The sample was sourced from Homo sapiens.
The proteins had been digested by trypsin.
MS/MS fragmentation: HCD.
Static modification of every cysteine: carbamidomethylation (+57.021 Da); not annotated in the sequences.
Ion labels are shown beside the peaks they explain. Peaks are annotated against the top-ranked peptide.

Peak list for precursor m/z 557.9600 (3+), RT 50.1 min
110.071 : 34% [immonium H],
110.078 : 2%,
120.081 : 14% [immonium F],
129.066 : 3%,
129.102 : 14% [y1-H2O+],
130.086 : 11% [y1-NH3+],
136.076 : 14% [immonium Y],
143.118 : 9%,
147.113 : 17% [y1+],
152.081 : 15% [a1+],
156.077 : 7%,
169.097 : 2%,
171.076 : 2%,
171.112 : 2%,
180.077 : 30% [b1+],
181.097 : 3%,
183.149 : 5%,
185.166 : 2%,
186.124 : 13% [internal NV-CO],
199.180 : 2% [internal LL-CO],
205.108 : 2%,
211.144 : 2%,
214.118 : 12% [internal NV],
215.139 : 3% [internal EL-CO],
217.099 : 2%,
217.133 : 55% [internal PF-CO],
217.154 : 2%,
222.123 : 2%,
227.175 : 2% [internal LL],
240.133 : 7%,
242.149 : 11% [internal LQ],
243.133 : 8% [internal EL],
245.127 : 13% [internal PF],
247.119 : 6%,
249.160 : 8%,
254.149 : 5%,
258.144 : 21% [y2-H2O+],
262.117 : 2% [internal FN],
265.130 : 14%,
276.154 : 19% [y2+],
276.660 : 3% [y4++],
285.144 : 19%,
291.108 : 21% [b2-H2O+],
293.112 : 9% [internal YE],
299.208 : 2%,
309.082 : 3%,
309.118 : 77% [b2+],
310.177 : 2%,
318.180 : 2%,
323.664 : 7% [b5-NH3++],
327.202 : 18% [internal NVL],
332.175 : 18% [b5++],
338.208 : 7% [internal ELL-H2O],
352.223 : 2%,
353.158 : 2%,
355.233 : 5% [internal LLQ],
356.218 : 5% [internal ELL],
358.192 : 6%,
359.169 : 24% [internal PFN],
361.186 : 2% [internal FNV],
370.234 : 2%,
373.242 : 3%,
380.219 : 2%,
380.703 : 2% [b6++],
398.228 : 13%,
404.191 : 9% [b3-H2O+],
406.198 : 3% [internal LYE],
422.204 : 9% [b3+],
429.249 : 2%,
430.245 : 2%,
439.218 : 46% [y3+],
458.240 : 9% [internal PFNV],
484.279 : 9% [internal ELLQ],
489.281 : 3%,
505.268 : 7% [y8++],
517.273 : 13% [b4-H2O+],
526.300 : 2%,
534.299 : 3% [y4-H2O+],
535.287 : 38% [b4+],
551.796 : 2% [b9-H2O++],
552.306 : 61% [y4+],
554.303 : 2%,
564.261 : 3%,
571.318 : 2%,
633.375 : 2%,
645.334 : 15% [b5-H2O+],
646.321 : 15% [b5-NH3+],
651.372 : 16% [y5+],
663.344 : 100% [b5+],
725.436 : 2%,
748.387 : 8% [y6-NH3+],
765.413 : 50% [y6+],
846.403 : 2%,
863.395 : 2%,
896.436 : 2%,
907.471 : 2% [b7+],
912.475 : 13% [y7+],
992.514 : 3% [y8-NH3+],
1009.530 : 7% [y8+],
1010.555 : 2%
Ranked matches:
* (+42.01)-HELLQPFNVLYEK [almost certain]
Modifications: acetylation on the N-terminus
Molecular formula: C79H118N18O22
Monoisotopic mass: 1670.8668 Da
Mass error: -5.2 ppm
Share of listed intensity explained: 85%
Source protein: Proliferation-associated protein 2G4 (PA2G4, Q9UQ80)
Protein's organism: Homo sapiens